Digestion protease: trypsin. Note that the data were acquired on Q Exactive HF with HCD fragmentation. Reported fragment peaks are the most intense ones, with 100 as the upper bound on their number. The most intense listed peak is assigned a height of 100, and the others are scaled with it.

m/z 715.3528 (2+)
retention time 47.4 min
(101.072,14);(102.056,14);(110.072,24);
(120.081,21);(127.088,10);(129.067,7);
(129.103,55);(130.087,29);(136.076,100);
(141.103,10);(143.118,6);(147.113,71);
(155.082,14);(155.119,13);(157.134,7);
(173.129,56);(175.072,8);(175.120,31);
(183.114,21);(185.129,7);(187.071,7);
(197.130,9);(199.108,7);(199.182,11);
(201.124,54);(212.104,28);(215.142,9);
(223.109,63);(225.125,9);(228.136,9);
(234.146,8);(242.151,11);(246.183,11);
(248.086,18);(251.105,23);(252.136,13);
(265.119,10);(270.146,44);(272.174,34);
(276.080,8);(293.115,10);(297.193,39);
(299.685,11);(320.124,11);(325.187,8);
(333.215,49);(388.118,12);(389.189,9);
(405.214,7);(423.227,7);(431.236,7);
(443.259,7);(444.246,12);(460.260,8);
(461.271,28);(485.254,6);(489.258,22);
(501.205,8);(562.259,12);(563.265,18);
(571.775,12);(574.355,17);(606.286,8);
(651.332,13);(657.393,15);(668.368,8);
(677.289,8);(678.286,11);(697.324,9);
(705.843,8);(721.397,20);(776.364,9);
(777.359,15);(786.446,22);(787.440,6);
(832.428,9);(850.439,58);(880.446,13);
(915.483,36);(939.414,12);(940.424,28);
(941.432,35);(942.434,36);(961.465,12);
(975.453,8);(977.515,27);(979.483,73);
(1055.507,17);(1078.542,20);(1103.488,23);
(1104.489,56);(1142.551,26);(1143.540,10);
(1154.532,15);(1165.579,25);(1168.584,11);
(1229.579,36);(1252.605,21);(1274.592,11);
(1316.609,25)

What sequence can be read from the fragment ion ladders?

Precursor m/z 715.3528, charge 2+, neutral mass 1428.691 Da.

y ladder from the C-terminus, baseline water + proton = 19.018:
y1 147.113: +128.095 = K
y2 246.183: +99.070 = V
y3 333.215: +87.032 = S
y4 461.271: +128.056 = Q
y5 574.355: +113.084 = L/I
y6 721.397: +147.042 = M(+15.99)
y7 850.439: +129.042 = E
y8 979.483: +129.044 = E
y9 1142.551: +163.068 = Y
y10 1229.579: +87.028 = S
y11 1316.609: +87.030 = S
Step from the last y ion to MH+: 113.09 = L/I

Match = LSSYEEM(+15.99)LQSVK, mass (calc.) = 1428.681 Da. The ladders do not distinguish L from I.

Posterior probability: 0.99
Fragment assignments: immonium Q 101.072 | immonium E 102.056 | y1-18 129.103 | y1-17 130.087 | immonium Y 136.076 | y1 147.113 | a2 173.129 | int SS 175.072 | b2-18 183.114 | b2 201.124 | int SY-28 223.109 | int LQ 242.151 | y2 246.183 | int SY 251.105 | int YE-28 265.119 | b3-18 270.146 | int YE 293.115 | y3 333.215 | int M(+15.99)LQ 389.189 | y4-18 443.259 | y4-17 444.246 | y4 461.271 | b5-18 562.259 | y9-17^2+ 563.265 | y9^2+ 571.775 | y5 574.355 | y10-18^2+ 606.286 | y6-64 657.393 | y6 721.397 | y7-18 832.428 | y7 850.439 | y8-64 915.483 | y8-18 961.465 | y8 979.483 | y9-64 1078.542 | y9 1142.551 | y10-64 1165.579 | y10 1229.579 | y11-64 1252.605 | y11 1316.609